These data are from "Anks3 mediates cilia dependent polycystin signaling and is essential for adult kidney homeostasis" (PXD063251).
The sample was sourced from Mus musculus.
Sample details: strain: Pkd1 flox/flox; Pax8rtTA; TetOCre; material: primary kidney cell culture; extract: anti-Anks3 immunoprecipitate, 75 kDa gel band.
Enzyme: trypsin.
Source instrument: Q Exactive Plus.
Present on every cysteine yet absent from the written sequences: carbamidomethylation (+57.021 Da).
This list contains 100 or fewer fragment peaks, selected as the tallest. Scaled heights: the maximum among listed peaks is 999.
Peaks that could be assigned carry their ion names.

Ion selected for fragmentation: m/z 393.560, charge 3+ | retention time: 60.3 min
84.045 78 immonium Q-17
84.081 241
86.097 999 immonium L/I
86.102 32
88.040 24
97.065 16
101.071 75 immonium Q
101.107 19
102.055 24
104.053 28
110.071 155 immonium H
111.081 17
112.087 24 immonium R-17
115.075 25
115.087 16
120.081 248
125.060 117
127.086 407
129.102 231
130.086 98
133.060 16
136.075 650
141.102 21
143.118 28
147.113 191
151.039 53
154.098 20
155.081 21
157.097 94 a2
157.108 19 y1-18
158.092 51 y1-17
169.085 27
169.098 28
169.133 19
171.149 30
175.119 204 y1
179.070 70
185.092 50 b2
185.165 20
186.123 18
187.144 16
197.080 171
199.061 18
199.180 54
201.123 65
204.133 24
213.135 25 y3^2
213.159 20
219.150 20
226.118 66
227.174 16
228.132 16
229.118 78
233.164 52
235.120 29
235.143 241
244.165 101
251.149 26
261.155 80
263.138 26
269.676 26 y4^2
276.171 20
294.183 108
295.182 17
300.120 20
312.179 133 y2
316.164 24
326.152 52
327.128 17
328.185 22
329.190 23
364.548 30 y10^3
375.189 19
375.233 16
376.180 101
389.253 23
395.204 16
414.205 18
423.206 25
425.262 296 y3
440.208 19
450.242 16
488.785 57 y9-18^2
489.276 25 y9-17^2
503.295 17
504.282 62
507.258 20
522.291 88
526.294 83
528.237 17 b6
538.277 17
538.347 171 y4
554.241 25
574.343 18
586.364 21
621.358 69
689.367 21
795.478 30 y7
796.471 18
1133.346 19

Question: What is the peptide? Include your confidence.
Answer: SPQASGLLLHR
Match probability: 0.99
Alternatives: none close